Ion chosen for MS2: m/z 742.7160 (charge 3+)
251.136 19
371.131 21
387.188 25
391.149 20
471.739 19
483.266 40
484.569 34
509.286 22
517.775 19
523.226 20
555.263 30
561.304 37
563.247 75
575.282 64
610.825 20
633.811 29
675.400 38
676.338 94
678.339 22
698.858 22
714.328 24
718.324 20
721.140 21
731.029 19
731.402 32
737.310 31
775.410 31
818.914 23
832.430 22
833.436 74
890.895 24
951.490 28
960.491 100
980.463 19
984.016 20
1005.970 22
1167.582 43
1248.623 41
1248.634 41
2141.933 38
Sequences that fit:
* LHQLSLSWDSVQGVLDSWR	highly likely, 90%
Elemental formula: C100H152N28O30 | Precursor error: +1.5 ppm | Matched intensity: 34% | Bonds covered: 6 of 18 | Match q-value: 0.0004 | Protein match: Nesprin-2 (Syne2, Q6ZWQ0) | Location: 6620-6638 | Species: Mus musculus | Neutral mass: 2225.126 Da
Explained peaks: y8-H2O(2+) (471.739) | b8(2+) (483.266) | b10-H2O(2+) (575.282) | y5 (676.338) | y6 (775.410) | y7 (832.430) | y8 (960.491) | b10 (1167.582) | b11-H2O (1248.634)

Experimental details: Species: Mus musculus. Sample details: material: sperm from caudal epididymis; time: 8 weeks old; multiplexed genotypes: Tmem232 knockout and wild type. Enzyme: trypsin. Acquisition instrument: timsTOF Pro. Processing: isotope clusters collapsed and converted to charge 1; other peaks left as measured.